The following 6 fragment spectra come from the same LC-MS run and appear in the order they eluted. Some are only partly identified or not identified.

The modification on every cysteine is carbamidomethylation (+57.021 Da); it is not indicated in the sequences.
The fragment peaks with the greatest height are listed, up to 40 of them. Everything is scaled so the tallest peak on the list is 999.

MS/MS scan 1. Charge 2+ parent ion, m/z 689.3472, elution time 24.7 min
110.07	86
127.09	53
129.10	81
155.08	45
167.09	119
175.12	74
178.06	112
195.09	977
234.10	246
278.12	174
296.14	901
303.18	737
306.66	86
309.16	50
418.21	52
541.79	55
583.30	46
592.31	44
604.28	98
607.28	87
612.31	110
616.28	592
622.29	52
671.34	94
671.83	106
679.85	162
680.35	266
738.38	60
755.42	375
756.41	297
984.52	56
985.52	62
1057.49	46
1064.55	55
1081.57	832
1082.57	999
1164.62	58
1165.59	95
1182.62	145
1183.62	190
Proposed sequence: GHTPTQPGALN[Deamidated]QR (prob. 95%); else GHTPTQPGALNQ[Deamidated]R (prob. 5%)
The fragments leave the site open.
What each peak is (first sequence): y1+ at 175.12, y2+ at 303.18, y3+ at 418.21, y7+ at 756.41, y9+ at 985.52, y10+ at 1082.57, y10++ at 541.79, y11+ at 1183.62, y11++ at 592.31, b2+ at 195.09, b3+ at 296.14, b6+ at 622.29, y10-H2O+ at 1064.55, y11-H2O+ at 1165.59, y11-H2O++ at 583.30, b3-H2O+ at 278.12, b6-H2O+ at 604.28, b11-H2O+ at 1057.49, a2+ at 167.09, parent-H2O++ at 680.35, internal-PG-CO at 127.09, internal-PG at 155.08, imm(H) at 110.07

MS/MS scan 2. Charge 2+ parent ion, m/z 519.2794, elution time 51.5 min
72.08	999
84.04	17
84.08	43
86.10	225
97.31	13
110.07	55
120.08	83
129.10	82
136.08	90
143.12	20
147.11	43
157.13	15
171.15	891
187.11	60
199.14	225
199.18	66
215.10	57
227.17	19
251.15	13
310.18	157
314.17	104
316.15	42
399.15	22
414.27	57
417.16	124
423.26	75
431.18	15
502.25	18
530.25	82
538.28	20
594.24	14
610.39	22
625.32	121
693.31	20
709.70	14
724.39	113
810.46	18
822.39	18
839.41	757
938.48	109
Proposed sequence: VVN[Deamidated]VSDLYK (prob. 99%)
What each peak is: y1+ at 147.11, y2+ at 310.18, y3+ at 423.26, y4+ at 538.28, y5+ at 625.32, y6+ at 724.39, y7+ at 839.41, y8+ at 938.48, b2+ at 199.14, b3+ at 314.17, y1-H2O+ at 129.10, y7-NH3+ at 822.39, a2+ at 171.15, internal-VS at 187.11, internal-VN[Deamidated] at 215.10, internal-SDL at 316.15, internal-N[Deamidated]VSD at 417.16, imm(V) at 72.08, imm(K-NH3) at 84.08, imm(L/I) at 86.10, imm(Y) at 136.08

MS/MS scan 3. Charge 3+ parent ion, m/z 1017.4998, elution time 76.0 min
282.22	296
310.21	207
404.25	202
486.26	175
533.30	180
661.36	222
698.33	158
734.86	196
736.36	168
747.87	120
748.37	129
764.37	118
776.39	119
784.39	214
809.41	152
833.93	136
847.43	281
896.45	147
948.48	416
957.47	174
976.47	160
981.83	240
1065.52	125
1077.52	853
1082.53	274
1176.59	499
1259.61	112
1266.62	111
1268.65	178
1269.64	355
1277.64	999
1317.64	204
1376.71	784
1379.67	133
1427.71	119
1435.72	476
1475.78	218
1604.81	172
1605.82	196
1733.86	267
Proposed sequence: [Carbamyl]-M[Oxidation]LLADQGQSWKEEVVTVETWQEGSLK (prob. 80%); else M[Oxidation]LLADQGQSWK[Carbamyl]EEVVTVETWQEGSLK (prob. 10%)
The fragments leave the site open.
What each peak is (first sequence): y4+ at 404.25, y5+ at 533.30, y6+ at 661.36, y7+ at 847.43, y8+ at 948.48, y9+ at 1077.52, y10+ at 1176.59, y11+ at 1277.64, y12+ at 1376.71, y13+ at 1475.78, y14+ at 1604.81, y15+ at 1733.86, b11+ at 1317.64, b21++ at 1259.61, internal-KEEV at 486.26, y14+ M+1 at 1605.82

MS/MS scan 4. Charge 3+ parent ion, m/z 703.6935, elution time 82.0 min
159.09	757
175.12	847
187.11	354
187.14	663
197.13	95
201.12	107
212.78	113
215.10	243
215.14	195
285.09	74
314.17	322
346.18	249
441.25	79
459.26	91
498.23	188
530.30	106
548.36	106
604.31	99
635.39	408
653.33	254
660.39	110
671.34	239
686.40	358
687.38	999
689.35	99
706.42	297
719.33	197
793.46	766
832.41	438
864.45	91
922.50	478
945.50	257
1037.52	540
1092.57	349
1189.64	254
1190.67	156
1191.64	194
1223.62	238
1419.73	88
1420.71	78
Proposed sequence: TISQTSAPVWDESASFLIR selected as M+1 (prob. 90%)
What each peak is: y1+ at 175.12, y4+ at 548.36, y5+ at 635.39, y6+ at 706.42, y7+ at 793.46, y8+ at 922.50, y9+ at 1037.52, y10+ at 1223.62, y12+ at 1419.73, b2+ at 215.14, b7+ at 689.35, y11-NH3++ at 653.33, b2-H2O+ at 197.13, b7-H2O+ at 671.34, a2+ at 187.14, internal-IS at 201.12, internal-PVWD at 498.23, imm(W) at 159.09

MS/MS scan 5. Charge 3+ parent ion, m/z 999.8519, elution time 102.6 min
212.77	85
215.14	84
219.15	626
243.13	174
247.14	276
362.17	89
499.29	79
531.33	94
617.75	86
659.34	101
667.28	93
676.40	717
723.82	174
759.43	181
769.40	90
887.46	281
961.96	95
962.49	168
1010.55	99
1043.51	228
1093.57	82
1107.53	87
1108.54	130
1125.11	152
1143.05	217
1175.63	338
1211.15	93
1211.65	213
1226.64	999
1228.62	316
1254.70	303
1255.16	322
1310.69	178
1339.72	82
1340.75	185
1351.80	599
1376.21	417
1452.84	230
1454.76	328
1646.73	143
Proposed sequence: FVN[Deamidated]QSATCVSLAHETPPTALILDVLSGR (prob. 85%)
What each peak is: y5+ at 531.33, y7+ at 759.43, y13+ at 1351.80, y13++ at 676.40, y14+ at 1452.84, y21++ at 1125.11, y22++ at 1175.63, y23++ at 1211.15, y26++ at 1376.21, b2+ at 247.14, b3+ at 362.17, b15+ at 1646.73, a2+ at 219.15, y23++ M+1 at 1211.65

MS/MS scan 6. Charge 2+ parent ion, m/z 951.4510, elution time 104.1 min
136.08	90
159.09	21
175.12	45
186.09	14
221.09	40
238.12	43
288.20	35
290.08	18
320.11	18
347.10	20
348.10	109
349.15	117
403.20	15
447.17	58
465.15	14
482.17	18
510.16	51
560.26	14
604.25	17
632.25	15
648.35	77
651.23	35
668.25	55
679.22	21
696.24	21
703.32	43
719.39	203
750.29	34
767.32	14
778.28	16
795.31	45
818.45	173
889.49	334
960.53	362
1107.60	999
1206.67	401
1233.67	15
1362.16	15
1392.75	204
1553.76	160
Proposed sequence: YGQ[Deamidated]CWVFAAVACTVLR (prob. 99%)
What each peak is: y1+ at 175.12, y2+ at 288.20, y5+ at 648.35, y6+ at 719.39, y7+ at 818.45, y8+ at 889.49, y9+ at 960.53, y10+ at 1107.60, y11+ at 1206.67, y12+ at 1392.75, b2+ at 221.09, b4+ at 510.16, b5+ at 696.24, b6+ at 795.31, b5-NH3+ at 679.22, b6-NH3+ at 778.28, a4+ at 482.17, a5+ at 668.25, a6+ at 767.32, internal-Q[Deamidated]C at 290.08, internal-GQ[Deamidated]C at 347.10, imm(Y) at 136.08, imm(W) at 159.09

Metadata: The biological material was derived from Homo sapiens. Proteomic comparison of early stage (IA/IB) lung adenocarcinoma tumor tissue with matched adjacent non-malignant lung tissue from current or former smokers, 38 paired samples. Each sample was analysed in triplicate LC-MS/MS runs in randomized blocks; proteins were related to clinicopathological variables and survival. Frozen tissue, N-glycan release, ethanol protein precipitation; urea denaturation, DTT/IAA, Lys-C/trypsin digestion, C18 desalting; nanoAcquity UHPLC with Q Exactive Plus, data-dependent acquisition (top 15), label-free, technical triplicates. The sample: material: lung tissue; clinical group: adjacent non-malignant lung tissue; method: nanoLC-MS/MS, Q Exactive Plus, data-dependent, label-free. Protease for the digest: trypsin. The fragmentation method was HCD.